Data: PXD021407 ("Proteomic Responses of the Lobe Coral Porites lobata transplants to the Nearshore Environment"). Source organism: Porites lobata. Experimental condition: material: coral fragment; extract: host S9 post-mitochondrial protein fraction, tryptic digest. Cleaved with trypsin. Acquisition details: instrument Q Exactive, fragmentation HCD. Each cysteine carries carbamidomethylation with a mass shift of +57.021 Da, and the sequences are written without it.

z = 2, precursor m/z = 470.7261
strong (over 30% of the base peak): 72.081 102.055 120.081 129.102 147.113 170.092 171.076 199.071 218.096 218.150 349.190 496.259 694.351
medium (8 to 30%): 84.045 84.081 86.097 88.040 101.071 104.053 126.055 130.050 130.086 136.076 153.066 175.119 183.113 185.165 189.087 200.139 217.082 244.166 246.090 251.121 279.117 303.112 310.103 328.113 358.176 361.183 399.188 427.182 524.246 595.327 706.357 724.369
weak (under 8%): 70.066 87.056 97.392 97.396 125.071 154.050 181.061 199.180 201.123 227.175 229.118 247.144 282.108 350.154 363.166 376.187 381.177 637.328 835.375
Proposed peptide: ESEVFMAK, 99%
Chemical formula: C41H65N9O14S
Monoisotopic mass: 939.4372 Da
Error: +0.5 ppm
Explained intensity: 62%
Bonds covered: 6 of 7
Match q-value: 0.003
Species: Porites lobata
Order not shown by the fragments: E1-S2
Fragment ions: 72.081 [V immonium] | 102.055 [a1] | 496.259 [y4] | 218.150 [y2] | 349.190 [y3] | 147.113 [y1] | 199.071 [b2-H2O] | 120.081 [F immonium] | 129.102 [y1-H2O] | 595.327 [y5] | 328.113 [b3-H2O] | 104.053 [M immonium] | 84.045 [E-H2O immonium] | 189.087 [a2] | 130.086 [y1-NH3] | 84.081 [K-NH3 immonium] | 427.182 [b4-H2O] | 279.117 [int FM] | 200.139 [y2-H2O] | 706.357 [y6-H2O] | 251.121 [int FM-CO] | 724.369 [y6] | 217.082 [b2] | 358.176 [int EVF-H2O] | 201.123 [y2-NH3] | 247.144 [int VF] | 376.187 [int EVF] | 350.154 [int FMA] | 229.118 [int EV]
Probable co-eluting peptide: NMGLYGER, charge 2, m/z 470.22; its peaks: 175.119 [y1] | 246.090 [b2] | 303.112 [b3] | 361.183 [y3] | 524.246 [y4] | 637.328 [y5] | 694.351 [y6]